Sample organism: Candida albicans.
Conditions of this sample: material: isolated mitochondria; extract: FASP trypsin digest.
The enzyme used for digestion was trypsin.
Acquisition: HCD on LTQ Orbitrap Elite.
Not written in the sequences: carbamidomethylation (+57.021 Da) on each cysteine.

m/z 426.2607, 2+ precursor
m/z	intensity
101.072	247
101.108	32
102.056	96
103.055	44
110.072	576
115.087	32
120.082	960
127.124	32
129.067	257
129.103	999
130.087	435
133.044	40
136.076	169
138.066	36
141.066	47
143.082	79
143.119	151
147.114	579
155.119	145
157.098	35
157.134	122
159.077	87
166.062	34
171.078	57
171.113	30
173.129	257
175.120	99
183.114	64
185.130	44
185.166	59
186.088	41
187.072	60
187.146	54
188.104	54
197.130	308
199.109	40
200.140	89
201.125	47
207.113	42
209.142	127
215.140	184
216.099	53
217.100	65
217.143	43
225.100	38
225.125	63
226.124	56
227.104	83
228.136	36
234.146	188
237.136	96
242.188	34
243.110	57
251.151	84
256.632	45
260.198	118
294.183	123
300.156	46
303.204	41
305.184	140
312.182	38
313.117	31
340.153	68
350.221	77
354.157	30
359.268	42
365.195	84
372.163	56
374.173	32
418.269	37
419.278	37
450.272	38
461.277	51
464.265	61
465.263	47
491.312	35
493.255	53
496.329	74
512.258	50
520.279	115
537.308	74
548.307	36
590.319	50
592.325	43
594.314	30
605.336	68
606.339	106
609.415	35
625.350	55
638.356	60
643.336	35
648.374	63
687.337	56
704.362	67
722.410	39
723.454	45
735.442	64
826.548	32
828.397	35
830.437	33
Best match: GANLHVIK - confident, 99%
Mods: none | Formula: C38H66N12O10 | Bond coverage: 6 of 7 | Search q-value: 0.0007 | Taxon: Candida albicans | Peptide ends: one end was not made by the enzyme | Residues whose order the peaks leave open: G1-A2
Assignments:
ion	m/z
y1-H2O	129.103
y1	147.114
imm. H	110.072
y1-NH3	130.087
b2	129.067
a2	101.072
y2	260.198
int(NLH)	365.195
int(LHV)	350.221
y4	496.329
int(NLHV)	464.265
b3	243.110
b5	493.255
a5	465.263
y6	723.454
b6	592.325
y3	359.268
b3-H2O	225.100
y5	609.415
y2-H2O	242.188
imm. K	101.108